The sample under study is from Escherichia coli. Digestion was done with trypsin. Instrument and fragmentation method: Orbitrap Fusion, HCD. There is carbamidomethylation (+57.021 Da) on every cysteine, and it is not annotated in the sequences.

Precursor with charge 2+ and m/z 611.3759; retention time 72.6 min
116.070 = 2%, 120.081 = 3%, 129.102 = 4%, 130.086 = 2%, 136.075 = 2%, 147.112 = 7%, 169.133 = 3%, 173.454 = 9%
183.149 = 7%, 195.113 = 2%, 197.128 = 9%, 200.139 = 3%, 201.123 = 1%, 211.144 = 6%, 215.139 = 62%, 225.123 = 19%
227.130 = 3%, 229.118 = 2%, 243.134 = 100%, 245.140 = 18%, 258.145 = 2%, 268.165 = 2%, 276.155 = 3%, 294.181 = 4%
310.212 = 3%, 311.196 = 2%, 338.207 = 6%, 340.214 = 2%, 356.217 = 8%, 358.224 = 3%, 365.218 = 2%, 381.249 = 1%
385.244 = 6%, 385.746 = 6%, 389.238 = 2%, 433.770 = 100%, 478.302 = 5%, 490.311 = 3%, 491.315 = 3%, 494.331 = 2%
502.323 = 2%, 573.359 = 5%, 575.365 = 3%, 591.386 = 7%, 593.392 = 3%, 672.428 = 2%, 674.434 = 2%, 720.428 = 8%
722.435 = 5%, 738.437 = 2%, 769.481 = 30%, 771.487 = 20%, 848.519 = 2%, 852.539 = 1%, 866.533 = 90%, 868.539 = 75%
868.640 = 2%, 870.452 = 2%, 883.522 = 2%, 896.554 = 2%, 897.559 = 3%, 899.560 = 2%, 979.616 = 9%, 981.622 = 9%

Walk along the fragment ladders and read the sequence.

Precursor m/z = 611.3759, charge = 2+, neutral mass = 1220.737 Da.

y ladder (C-terminus first), start = water + proton (19.018):
y1 147.112: +128.094 = K
y2 276.155: +129.043 = E
y3 389.238: +113.083 = L/I
y4 502.323: +113.085 = L/I
y5 573.359: +71.036 = A
y6 672.428: +99.069 = V
y7 769.481: +97.053 = P
y8 866.533: +97.052 = P
y9 979.616: +113.083 = L/I
Interval from the last y ion to the full peptide (MH+): 242.13 = possibly E + L/I, or K + N

Start at 1.007 (a proton) and follow the b series from the N-terminus:
b2 243.134: +242.127 = possibly E + L/I, or K + N
b3 356.217: +113.083 = L/I
b? 720.428: +364.211 = a gap (residues unknown)

Sequence with mass gaps: <gap 242.127>LPPVALLEK. L is written for L/I.

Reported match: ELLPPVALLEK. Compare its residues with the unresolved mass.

EL weighs 242.127, for the gap of 242.127.
Its calculated mass is 1220.738 Da, and the precursor gives 1220.737.

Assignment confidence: 0.99
Labelled peaks: 129.10 = y1-H2O, 130.09 = y1-NH3, 147.11 = y1, 169.13 = internal-PV-CO, 183.15 = internal-LP-CO, 195.11 = internal-PP, 197.13 = internal-PV, 211.14 = internal-LP, 215.14 = a2, 225.12 = b2-H2O, 243.13 = b2, 258.15 = y2-H2O, 268.17 = internal-PVA, 276.16 = y2, 294.18 = internal-PPV, 338.21 = b3-H2O, 356.22 = b3, 365.22 = internal-PPVA, 381.25 = internal-PVAL, 385.24 = y7²⁺, 385.75 = y7²⁺ iso1, 389.24 = y3, 433.77 = y8²⁺, 478.30 = internal-PPVAL, 490.31 = y9²⁺, 494.33 = internal-PVALL, 502.32 = y4, 573.36 = y5, 591.39 = internal-PPVALL, 672.43 = y6, 720.43 = b7, 769.48 = y7, 848.52 = y8-H2O, 866.53 = y8, 979.62 = y9